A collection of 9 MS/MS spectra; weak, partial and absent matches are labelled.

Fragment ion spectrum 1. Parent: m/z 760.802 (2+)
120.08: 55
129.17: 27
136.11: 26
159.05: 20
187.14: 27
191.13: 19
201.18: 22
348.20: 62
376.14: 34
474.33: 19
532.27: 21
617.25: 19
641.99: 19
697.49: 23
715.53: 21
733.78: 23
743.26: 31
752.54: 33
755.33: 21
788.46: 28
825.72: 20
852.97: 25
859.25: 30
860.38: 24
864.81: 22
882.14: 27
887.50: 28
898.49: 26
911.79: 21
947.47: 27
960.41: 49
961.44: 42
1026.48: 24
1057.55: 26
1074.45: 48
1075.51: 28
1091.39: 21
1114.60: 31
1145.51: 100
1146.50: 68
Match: FC[+125.0477]ANTC[+125.0477]VEC[+125.0477]R (highly likely)
Fragment ions:
a2	348.20
b2	376.14
y3	532.27
y5	859.25
y6	960.41
y7	1074.45
y7 isotope	1075.51
y8	1145.51
y8 isotope	1146.50

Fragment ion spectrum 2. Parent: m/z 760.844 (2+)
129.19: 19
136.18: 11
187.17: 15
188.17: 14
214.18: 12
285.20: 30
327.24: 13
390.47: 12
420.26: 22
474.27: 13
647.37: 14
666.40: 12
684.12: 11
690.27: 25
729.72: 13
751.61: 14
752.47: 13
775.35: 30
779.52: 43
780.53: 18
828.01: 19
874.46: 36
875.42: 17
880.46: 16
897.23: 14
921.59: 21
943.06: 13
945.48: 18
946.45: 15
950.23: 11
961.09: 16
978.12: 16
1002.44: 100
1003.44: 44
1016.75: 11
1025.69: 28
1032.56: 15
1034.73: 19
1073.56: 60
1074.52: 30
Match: LGNYAGAVQDC[+125.0477]ER (highly likely)
Fragment ions:
imm Y	136.18
b3	285.20
a4	420.26
b7 or y4	647.37
y5	775.35
y6	874.46
y6 isotope	875.42
y7	945.48
y8	1002.44
y8 isotope	1003.44
y9	1073.56
y9 isotope	1074.52

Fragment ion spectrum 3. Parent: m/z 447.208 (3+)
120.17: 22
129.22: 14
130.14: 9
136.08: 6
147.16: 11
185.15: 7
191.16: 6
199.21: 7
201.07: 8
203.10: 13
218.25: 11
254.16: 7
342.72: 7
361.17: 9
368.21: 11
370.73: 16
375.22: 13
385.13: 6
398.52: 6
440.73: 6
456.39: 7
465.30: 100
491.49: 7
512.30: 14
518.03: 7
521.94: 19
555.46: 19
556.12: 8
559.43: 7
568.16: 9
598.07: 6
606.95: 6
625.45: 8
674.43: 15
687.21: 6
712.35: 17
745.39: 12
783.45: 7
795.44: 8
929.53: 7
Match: TEHAEFLHC[+125.0477]K (highly likely)
Fragment ions:
imm F	120.17
y1-H2O	129.22
y1	147.16
a2	203.10
b3	368.21
y8+++	370.73
y2	375.22
y3	512.30
y8++	555.46
b5	568.16
y4	625.45

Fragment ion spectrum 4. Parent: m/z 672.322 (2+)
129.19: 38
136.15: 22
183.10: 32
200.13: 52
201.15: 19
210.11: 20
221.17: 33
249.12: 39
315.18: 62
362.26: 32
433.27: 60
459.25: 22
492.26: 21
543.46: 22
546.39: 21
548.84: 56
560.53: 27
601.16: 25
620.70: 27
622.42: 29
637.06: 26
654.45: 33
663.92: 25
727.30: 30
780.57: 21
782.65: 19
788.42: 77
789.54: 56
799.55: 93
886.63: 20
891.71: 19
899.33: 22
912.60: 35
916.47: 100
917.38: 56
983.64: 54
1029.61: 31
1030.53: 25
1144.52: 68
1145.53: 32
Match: AQDIQC[+125.0477]GLQSR (highly likely)
Fragment ions:
b2-NH3	183.10
b2	200.13
b3	315.18
y5	560.53
y10++	637.06
y6	788.42
y7	916.47
y7 isotope	917.38
y8	1029.61
y8 isotope	1030.53
y9	1144.52
y9 isotope	1145.53

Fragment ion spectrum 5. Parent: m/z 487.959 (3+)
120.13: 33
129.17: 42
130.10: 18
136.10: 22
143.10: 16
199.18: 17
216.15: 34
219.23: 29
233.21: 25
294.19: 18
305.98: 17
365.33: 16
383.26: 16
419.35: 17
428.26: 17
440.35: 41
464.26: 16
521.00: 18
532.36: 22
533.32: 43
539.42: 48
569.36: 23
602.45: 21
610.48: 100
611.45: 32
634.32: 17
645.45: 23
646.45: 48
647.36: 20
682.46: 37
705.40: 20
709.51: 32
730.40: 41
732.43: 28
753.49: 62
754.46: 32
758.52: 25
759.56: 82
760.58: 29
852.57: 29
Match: KVLC[+125.0477]LAVAVGHVK (highly likely)
Fragment ions:
y1-H2O	129.17
y6++	305.98
y3-H2O	365.33
y3	383.26
y4	440.35
y5	539.42
b4	569.36
y6	610.48
y6 isotope	611.45
b5	682.46
y7	709.51
b6	753.49
b6 isotope	754.46
b7	852.57

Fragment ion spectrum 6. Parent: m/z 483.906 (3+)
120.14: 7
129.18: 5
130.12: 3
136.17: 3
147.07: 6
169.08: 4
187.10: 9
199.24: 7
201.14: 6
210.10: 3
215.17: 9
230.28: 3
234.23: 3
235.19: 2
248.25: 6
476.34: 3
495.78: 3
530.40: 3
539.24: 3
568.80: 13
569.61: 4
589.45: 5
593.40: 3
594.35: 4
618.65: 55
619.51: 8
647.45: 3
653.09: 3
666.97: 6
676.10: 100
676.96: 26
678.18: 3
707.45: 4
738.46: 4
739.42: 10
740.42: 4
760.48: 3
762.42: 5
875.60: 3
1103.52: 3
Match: VDVFREDLC[+125.0477]TK (highly likely)
Fragment ions:
imm F	120.14
y1-H2O	129.18
y1	147.07
a2	187.10
b2	215.17
y2-H2O	230.28
y2	248.25
y3	476.34
y8++	568.80
y4	589.45
y9++	618.65
y10-H2O++	666.97
y10++	676.10

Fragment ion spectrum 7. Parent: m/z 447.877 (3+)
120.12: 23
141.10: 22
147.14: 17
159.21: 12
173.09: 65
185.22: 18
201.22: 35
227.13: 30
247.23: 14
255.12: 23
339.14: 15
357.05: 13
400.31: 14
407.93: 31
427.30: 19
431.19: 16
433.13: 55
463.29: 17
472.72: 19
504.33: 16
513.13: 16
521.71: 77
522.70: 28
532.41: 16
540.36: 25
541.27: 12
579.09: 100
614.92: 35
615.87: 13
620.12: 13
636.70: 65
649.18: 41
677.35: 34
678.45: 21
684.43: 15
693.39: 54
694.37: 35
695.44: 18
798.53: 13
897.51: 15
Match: C[+125.0477]AVEHHAFFR (more likely than not) / ASNGDAWVEAHGK (less likely)
Fragment ions, assuming the first:
imm F	120.12
a1	201.22
y5++	339.14
y6++	407.93
y7-H2O++	463.29
y7++	472.72
y8++	521.71
y4	540.36
y5	677.35

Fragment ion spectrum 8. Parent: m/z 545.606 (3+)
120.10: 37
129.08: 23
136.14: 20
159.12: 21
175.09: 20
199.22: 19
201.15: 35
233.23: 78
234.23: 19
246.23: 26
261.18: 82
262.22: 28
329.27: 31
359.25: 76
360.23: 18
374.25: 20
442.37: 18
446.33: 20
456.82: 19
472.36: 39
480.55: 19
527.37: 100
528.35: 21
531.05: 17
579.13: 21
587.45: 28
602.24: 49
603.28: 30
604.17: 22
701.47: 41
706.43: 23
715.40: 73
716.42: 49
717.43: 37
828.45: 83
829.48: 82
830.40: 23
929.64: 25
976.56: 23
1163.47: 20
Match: GKFLEMC[+125.0477]NDLLAR (highly likely)
Fragment ions:
imm F	120.10
y1	175.09
y2	246.23
y3	359.25
y3 isotope	360.23
b4	446.33
y4	472.36
y8++	531.05
y5	587.45
y6	701.47
b6	706.43
y7	929.64
b9	1163.47

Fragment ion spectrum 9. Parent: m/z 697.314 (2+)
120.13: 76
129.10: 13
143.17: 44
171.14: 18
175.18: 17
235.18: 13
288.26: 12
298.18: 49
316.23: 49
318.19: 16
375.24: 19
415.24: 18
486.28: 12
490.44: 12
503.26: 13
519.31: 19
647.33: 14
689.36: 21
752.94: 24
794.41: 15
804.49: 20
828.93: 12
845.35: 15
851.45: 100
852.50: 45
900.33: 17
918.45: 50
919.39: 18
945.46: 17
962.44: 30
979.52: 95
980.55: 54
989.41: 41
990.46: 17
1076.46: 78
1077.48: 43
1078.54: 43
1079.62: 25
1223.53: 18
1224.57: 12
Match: GLFSANDWQC[+125.0477]K (highly likely)
Fragment ions:
imm F	120.13
y1-H2O	129.10
a2	143.17
b2	171.14
b3	318.19
y2	375.24
y3-NH3 or y7-H2O++	486.28
y3	503.26
y4	689.36
y5	804.49
y6-H2O	900.33
y6	918.45
y6 isotope	919.39
y7	989.41
y7 isotope	990.46
y8	1076.46
y8 isotope	1077.48
y9	1223.53
y9 isotope	1224.57

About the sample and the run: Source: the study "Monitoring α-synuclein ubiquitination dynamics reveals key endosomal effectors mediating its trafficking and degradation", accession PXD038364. The origin of the sample is Homo sapiens. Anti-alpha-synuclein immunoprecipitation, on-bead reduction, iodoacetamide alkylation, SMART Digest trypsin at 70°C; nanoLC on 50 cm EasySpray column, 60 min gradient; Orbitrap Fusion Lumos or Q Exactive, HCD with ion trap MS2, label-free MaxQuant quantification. Enzyme: trypsin. MS2 resolution: low (0.5 m/z tolerance).